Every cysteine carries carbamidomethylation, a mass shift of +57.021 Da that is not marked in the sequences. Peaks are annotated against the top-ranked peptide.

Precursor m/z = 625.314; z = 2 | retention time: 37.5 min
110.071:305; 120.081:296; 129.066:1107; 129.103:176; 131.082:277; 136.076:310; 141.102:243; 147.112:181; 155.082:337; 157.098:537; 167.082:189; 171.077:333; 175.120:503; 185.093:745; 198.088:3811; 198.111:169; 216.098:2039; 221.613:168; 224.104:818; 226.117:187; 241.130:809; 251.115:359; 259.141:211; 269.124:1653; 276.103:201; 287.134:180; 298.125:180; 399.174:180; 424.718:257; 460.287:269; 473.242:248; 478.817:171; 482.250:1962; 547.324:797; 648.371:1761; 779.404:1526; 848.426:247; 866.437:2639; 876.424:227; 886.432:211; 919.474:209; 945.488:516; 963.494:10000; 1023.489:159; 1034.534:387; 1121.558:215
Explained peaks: 175.120 y1, 460.287 y4, 547.324 y5, 648.371 y6, 779.404 y7, 866.437 y8, 963.494 y9, 482.250 y9^2, 1034.534 y10, 1121.558 y11, 129.066 b2, 216.098 b3, 287.134 b4, 848.426 y8-H2O, 424.718 y8-H2O^2, 945.488 y9-H2O, 473.242 y9-H2O^2, 198.088 b3-H2O, 269.124 b4-H2O, 259.141 a4, 157.098 internal PS-CO, 167.082 internal PS-H2O, 185.093 internal PS
Best hit: GASAPSMTSATLR (confidence 0.99)
Molecular formula: C50H88N16O19S
Intensity explained: 83%
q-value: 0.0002
Source protein: Aldo-keto reductase family 7 member A3 (AKR7A3, O95154)
Location: 257-269
Taxon: Homo sapiens
Order not shown by the fragments: G1-A2, A10-L12

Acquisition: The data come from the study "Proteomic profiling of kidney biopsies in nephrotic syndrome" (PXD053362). Source species: Homo sapiens. Sample details: material: laser-microdissected kidney biopsy tissue (FFPE); clinical group: idiopathic nephrotic syndrome. The protein sample was treated with trypsin for digestion. Measured on Orbitrap Exploris 480 (HCD).